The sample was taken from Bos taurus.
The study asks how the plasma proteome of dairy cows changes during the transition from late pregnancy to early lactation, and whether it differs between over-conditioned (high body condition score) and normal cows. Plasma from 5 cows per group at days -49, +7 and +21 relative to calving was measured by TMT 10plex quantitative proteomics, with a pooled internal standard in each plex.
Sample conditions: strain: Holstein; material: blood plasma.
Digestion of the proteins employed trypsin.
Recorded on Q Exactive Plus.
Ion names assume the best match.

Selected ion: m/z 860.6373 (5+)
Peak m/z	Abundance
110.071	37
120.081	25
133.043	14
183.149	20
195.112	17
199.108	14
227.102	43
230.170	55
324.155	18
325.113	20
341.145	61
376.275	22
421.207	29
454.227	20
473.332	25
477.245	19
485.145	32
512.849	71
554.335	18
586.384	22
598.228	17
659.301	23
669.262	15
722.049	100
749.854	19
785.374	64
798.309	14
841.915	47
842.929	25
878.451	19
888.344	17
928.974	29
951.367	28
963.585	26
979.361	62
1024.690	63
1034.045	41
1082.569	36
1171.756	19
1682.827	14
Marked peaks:
ion	m/z
y1	376.275
y5 2+	554.335
y10 2+	842.929
y11 2+	878.451
y12 2+	928.974
y14 2+	1034.045
y15 2+	1082.569
y15 3+	722.049
b10 2+	749.854
b11 2+	785.374
b12	1682.827
b12 2+	841.915
int. PEN	341.145
int. IPEN	454.227
immonium H	110.071
immonium F	120.081
immonium C(cam)	133.043
cleaved tag	230.170
Peptide call: (tmt)-SHC(cam)IAEVEK(succ)DAIPENLPPLTADFAEDK(tmt)DVC(cam)K(tmt) [possible]
Neutral mass: 4298.150 Da